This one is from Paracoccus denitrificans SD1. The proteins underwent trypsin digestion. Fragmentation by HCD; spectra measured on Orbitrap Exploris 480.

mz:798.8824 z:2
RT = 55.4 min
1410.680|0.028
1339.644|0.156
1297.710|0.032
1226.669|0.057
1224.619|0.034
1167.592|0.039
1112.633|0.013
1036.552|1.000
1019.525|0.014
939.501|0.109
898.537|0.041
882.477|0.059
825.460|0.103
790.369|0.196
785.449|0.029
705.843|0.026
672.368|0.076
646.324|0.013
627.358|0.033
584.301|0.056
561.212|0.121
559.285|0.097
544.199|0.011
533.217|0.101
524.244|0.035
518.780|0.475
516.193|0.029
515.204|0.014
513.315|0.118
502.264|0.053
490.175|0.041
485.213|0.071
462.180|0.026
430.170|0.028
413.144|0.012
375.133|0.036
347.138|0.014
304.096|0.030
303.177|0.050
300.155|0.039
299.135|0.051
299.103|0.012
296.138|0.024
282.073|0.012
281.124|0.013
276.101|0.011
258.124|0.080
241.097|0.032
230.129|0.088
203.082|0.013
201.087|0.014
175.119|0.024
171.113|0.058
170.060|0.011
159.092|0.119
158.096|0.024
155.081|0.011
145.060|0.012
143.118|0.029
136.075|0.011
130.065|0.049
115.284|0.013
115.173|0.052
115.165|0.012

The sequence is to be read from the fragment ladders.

Neutral precursor mass: 1595.750 Da, from m/z 798.8824 at charge 2+.

y ladder, read from the C-terminal end, beginning with water plus a proton (19.018):
y1 175.119: +156.101 = R
y? 303.177: +128.058 = a gap, perhaps Q, or A + G
y? 513.315: +210.138 = a gap, perhaps L/I + P
y? 627.358: +114.043 = N
y? 825.460: +198.102 = a gap, perhaps P + T
y? 882.477: +57.017 = G
y? 939.501: +57.024 = G
y? 1036.552: +97.051 = P
y? 1167.592: +131.040 = M
y? 1224.619: +57.027 = G
y? 1339.644: +115.025 = D
y? 1410.680: +71.036 = A
From the end of the y ladder to the whole peptide (MH+): 186.08 = W

For the b series, read from the N-terminus and start from a proton (1.007):
b2 258.124: +257.117 = a gap, perhaps A + W, or E + Q
b4 430.170: +172.046 = a gap, perhaps D + G
b5 561.212: +131.042 = M

The steps fix WADGMPGG[gap 198.102]N[gap 210.138][gap 128.058]R, where a mass stands for residues that they leave open.

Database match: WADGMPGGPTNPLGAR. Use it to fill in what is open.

- PT: calculated 198.100, observed 198.102
- PL: calculated 210.137, observed 210.138
- GA: calculated 128.059, observed 128.058
Whole peptide: calculated 1595.751 Da, measured 1595.750.

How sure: 0.99
Ion assignments:
- int(LG-CO), 143.118
- int(PG), 155.081
- Imm-W, 159.092
- int(LG), 171.113
- y1, 175.119
- a2, 230.129
- b2, 258.124
- y3, 303.177
- int(DGM), 304.096
- int(ADGM), 375.133
- b4, 430.170
- y5, 513.315
- y11++, 518.780
- int(PGGPTN), 524.244
- a5, 533.217
- b5, 561.212
- y12++, 584.301
- y6, 627.358
- y15++, 705.843
- parent-NH3++, 790.369
- y8, 825.460
- y9, 882.477
- y10, 939.501
- y11-NH3, 1019.525
- y11, 1036.552
- y12, 1167.592
- y13, 1224.619
- y14, 1339.644
- y15, 1410.680